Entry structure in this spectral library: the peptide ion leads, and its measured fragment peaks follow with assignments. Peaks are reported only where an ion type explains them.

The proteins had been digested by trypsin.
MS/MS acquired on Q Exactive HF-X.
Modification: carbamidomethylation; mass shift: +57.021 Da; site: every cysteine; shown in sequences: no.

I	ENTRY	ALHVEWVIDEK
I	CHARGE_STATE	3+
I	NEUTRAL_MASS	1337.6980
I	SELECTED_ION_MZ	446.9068
102.0550  16 = E immonium, 110.0710  55 = H immonium, 129.1020  67 = y1-H2O
130.0860  24 = y1-NH3, 147.1130  72 = y1, 159.0910  53 = W immonium
201.1230  10 = VE-CO internal, 209.1400  10 = HV-CO internal, 229.1180  19 = VE internal
237.1340  11 = HV internal, 258.1450  100 = y2-H2O, 276.1550  85 = y2
322.1870  54 = b3, 366.1760  13 = HVE internal, 391.1810  59 = y3
421.2550  14 = b4, 504.2660  79 = y4, 550.2970  60 = b5
603.3320  21 = y5, 736.3770  31 = b6, 835.4470  12 = b7
Chance of being right: 99%

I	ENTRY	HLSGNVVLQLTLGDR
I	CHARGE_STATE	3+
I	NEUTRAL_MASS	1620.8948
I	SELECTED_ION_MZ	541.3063
101.0710  16 = Q immonium, 110.0710  79 = H immonium, 173.1280  23 = LS-CO internal
175.1190  53 = y1, 185.1650  28 = VL-CO internal, 187.1440  14 = LT-CO internal
201.1230  28 = LS internal, 213.1600  20 = VL internal, 215.1390  13 = LT internal
242.1500  22 = LQ internal, 251.1500  23 = b2, 258.1450  13 = LSG internal
347.1680  27 = y3, 460.2500  20 = y4, 509.2470  47 = b5
561.2980  65 = y5, 580.3200  17 = a6, 608.3150  100 = b6
674.3830  48 = y6, 707.3840  60 = b7, 785.4180  16 = y7-NH3
802.4430  43 = y7, 915.5270  46 = y8
Chance of being right: 99%